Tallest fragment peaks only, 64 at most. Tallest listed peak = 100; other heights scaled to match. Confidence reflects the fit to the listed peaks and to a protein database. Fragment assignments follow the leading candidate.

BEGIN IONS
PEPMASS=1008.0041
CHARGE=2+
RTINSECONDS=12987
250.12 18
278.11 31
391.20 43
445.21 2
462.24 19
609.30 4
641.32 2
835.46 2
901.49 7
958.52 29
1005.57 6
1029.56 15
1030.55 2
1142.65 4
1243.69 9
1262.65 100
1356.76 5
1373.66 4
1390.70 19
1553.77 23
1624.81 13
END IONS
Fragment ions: {"250.12": "a2", "278.11": "b2", "391.20": "b3", "445.21": "b4-NH3", "462.24": "b4", "609.30": "y5", "835.46": "y7", "1005.57": "y9", "1262.65": "y11", "1390.70": "y12", "1553.77": "y13", "1624.81": "y14"}
Putative IDs: {"NYLAYQPC[Carbamidomethyl]GILLTGFER": 0.99}
PTMs: carbamidomethylation on C8
Chemical formula: C92H139N23O26S
Theoretical neutral mass: 2013.9982 Da
Bond coverage: 8 of 16
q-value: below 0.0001
Measured neutral mass: 2013.994 Da
Residues the ladder does not order: N1-Y2, P7-C8, G9-I10, T13-R17

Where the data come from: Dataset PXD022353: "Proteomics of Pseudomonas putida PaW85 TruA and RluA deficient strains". The sample is from Pseudomonas putida KT2440. The enzyme used for digestion was trypsin. The peptides were measured on LTQ Orbitrap XL.